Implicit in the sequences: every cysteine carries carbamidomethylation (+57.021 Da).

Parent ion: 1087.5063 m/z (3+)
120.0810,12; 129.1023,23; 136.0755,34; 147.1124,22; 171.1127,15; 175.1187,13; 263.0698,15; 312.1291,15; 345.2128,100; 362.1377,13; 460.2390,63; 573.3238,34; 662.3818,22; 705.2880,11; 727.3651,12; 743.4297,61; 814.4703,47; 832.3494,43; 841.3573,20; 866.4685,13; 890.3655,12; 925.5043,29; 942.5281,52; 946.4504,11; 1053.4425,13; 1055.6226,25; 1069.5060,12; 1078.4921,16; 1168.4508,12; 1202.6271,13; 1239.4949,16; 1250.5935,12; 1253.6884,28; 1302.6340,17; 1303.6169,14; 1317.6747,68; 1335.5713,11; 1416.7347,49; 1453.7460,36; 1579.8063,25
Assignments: y1 (147.11) | y3 (345.21) | y4 (460.24) | y5 (573.32) | y7 (743.43) | y8 (814.47) | y9 (942.53) | y10 (1055.62) | y12 (1317.67) | y13 (1416.73) | y14 (1579.81) | b2 (171.11) | b7 (705.29) | b9 (890.37) | b10 (1053.44) | b11 (1168.45) | b12 (1239.49) | y1-H2O (129.10) | y9-NH3 (925.50) | y17-NH3(2+) (946.45) | int(DM[Oxidation]) (263.07) | int(VDM[Oxidation]) (362.14) | immonium Y (136.08)
Assignment: VASM[Oxidation]EGNQGYDALNNTYVDM[Oxidation]IQAGIIDPTK
Match probability: 99%
Lower-ranked matches: none found
Mods: oxidation on M4 and oxidation on M20 | Formula: C138H218N36O51S2 | Precursor mass error: -1.3 ppm | Species: Stylophora pistillata | Neutral mass: 3259.497 Da | Order not shown by the fragments: V1-A2, S3-N7, Q8-G9, L13-T16, D19-M20, G24-I25, P28-T29

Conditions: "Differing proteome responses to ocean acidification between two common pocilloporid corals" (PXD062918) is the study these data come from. Sample from Stylophora pistillata. The sample: material: whole body tissue; treatment: seawater pCO2 ~940 ppm; time: 62 days; medium: seawater at 28 C; method: Q Exactive HF, label-free. The digestion used trypsin. Fragmentation by HCD.